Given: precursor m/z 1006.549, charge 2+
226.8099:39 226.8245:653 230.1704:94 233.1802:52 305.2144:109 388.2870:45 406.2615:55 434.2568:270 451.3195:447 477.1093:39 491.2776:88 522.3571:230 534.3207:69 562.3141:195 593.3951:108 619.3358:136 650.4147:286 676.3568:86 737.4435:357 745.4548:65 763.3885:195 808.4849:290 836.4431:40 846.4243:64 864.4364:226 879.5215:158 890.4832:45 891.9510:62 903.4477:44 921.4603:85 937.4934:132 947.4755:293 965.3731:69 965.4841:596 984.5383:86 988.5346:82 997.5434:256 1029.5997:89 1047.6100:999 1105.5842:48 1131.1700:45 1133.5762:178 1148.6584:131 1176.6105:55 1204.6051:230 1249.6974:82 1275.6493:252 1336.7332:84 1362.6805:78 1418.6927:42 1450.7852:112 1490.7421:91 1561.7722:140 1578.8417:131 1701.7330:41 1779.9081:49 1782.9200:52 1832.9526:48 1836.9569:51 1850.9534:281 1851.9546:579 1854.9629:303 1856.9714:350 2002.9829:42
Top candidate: [+304.2071]-EGAGGSTTPAAASGAAK[+304.2071]
P(correct): 99%
Could also be: -
Backbone bonds with an ion: 15 of 16
Neutral mass: 2011.083 Da
Peptide ends: one end was not made by the enzyme
Order not fixed by the main ion series: P9-A10
Peak labels:
226.8099 39 ?
226.8245 653 ?
230.1704 94 ?
233.1802 52 ?
305.2144 109 tag ion
388.2870 45 ?
406.2615 55 a1
434.2568 270 b1
451.3195 447 y1
477.1093 39 ?
491.2776 88 b2
522.3571 230 y2
534.3207 69 a3
562.3141 195 b3
593.3951 108 y3
619.3358 136 b4
650.4147 286 y4
676.3568 86 b5
737.4435 357 y5
745.4548 65 ?
763.3885 195 b6
808.4849 290 y6
836.4431 40 a7
846.4243 64 b7-H2O
864.4364 226 b7
879.5215 158 y7
890.4832 45 ?
891.9510 62 ?
903.4477 44 ?
921.4603 85 ?
937.4934 132 a8
947.4755 293 b8-H2O
965.3731 69 ?
965.4841 596 b8
984.5383 86 ?
988.5346 82 ?
997.5434 256 parent-H2O(2+)
1029.5997 89 y9-H2O
1047.6100 999 y9
1105.5842 48 a10
1131.1700 45 ?
1133.5762 178 b10
1148.6584 131 y10
1176.6105 55 a11
1204.6051 230 b11
1249.6974 82 y11
1275.6493 252 b12
1336.7332 84 y12
1362.6805 78 b13
1418.6927 42 ?
1450.7852 112 y14
1490.7421 91 b15
1561.7722 140 b16
1578.8417 131 y16
1701.7330 41 ?
1779.9081 49 ?
1782.9200 52 ?
1832.9526 48 ?
1836.9569 51 ?
1850.9534 281 ?
1851.9546 579 ?
1854.9629 303 ?
1856.9714 350 ?
2002.9829 42 ?

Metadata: Protease used: trypsin. Spectrometer: Orbitrap Fusion Lumos.